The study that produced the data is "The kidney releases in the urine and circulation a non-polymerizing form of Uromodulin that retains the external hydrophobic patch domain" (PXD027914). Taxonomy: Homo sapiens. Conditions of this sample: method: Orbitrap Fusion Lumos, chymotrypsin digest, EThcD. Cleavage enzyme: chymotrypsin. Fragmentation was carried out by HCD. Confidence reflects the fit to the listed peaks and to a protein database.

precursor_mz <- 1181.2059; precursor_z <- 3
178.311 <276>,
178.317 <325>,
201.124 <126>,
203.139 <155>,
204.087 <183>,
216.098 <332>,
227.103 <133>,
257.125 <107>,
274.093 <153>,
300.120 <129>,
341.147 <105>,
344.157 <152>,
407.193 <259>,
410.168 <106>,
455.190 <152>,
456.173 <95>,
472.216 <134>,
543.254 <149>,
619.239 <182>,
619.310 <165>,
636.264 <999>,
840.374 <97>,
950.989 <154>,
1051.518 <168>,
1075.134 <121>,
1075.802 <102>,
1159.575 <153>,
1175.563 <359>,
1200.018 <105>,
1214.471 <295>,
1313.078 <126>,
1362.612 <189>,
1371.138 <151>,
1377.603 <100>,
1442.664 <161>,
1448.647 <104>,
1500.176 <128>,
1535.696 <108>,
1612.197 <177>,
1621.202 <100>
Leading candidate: SQQQADGSFQDPC[+57.0215]PVLDRSMQGGLVGNDETVAL with a sodium ion in place of a proton (+21.982 Da) (unlocalised) (confidence 40%)
Precursor neutral mass: 3540.596 Da
Assignments: y(2) = 203.139, b(2) = 216.098, QDP internal = 341.147, b(3) = 344.157, b(4)-NH3 = 455.190, b(4) = 472.216, b(5) = 543.254, y(22)^2 = 1175.563, b(24)^2 = 1313.078, b(25)^2 = 1362.612, y(27)^2 = 1442.664, y(28)^2 = 1500.176, y(29)^2 = 1535.696, b(30)-NH3^2 = 1612.197